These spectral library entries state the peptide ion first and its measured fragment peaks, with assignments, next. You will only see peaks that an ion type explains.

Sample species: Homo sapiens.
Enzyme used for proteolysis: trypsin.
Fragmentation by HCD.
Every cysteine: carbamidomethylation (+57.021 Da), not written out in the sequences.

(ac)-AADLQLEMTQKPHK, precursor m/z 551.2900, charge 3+
<pre>
114.0558 = 1.00 = b1+
381.2283 = 0.99 = y3+
185.0928 = 0.97 = b2+
1111.6079 = 0.94 = y9+
242.1509 = 0.85 = int(LQ)
998.5081 = 0.79 = y8+
300.1209 = 0.73 = b3+
738.4279 = 0.67 = y6+
187.0722 = 0.66 = int(AD)
201.1245 = 0.64 = int(DL-CO)
869.4698 = 0.60 = y7+
509.3247 = 0.54 = y4+
129.1030 = 0.32 = y1-H2O+
611.3228 = 0.29 = y10-H2O++
770.4069 = 0.28 = y13++ isotope
159.0772 = 0.26 = int(AD-CO)
357.1775 = 0.24 = int(DLQ)
235.1209 = 0.24 = int(PH)
769.9030 = 0.23 = y13++
620.3335 = 0.22 = y10++
734.3847 = 0.21 = y12++
637.3820 = 0.19 = y5+
300.1547 = 0.18 = int(ADL)
284.1720 = 0.18 = y2+
725.8700 = 0.17 = y12-NH3++
243.1352 = 0.17 = int(LE)
761.4059 = 0.16 = y13-NH3++
229.1179 = 0.16 = int(DL)
225.1251 = 0.14 = int(LE-H2O)
</pre>
Certainty: 99%

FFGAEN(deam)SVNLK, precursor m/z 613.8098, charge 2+
<pre>
120.0815 = 1.00 = imm(F)
267.1502 = 0.51 = a2+
932.4719 = 0.23 = y9+
560.3427 = 0.13 = y5+
675.3698 = 0.12 = y6+
352.1668 = 0.12 = b3+
295.1453 = 0.11 = b2+
374.2414 = 0.08 = y3+
804.4131 = 0.07 = y7+
147.1134 = 0.07 = y1+
205.0982 = 0.06 = int(FG)
129.1029 = 0.06 = y1-H2O+
786.3989 = 0.04 = y7-H2O+
130.0870 = 0.04 = y1-NH3+
875.4481 = 0.04 = y8+
276.1359 = 0.04 = int(FGA)
260.1976 = 0.03 = y2+
473.3097 = 0.03 = y4+
357.2155 = 0.03 = y3-NH3+
129.0665 = 0.02 = int(GA)
101.0717 = 0.02 = int(GA-CO)
1079.5410 = 0.02 = y10+
201.0880 = 0.02 = int(AE)
914.4605 = 0.02 = y9-H2O+
</pre>
Certainty: 99%